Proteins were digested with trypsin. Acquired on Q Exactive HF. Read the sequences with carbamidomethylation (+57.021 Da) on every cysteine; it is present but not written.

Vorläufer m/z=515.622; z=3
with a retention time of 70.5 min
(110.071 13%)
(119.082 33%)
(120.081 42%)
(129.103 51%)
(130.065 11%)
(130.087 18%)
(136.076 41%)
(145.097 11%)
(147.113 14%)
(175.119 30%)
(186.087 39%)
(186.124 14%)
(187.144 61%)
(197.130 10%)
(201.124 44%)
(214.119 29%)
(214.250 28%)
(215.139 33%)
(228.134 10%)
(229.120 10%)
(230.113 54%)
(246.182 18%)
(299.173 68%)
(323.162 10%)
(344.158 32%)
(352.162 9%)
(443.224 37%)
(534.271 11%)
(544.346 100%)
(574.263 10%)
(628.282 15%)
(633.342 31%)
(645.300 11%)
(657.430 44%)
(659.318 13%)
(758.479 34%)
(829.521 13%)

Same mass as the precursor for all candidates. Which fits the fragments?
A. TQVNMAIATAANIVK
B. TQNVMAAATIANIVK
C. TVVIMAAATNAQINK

Candidate B.

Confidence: firm
Fragment ions:
147.113 y1
246.182 y2
544.346 y5
657.430 y6
758.479 y7
829.521 y8
230.113 b2
344.158 b3
443.224 b4
574.263 b5
645.300 b6
129.103 y1-18
130.087 y1-17
628.282 b6-17
214.119 internal AAA
299.173 internal IAN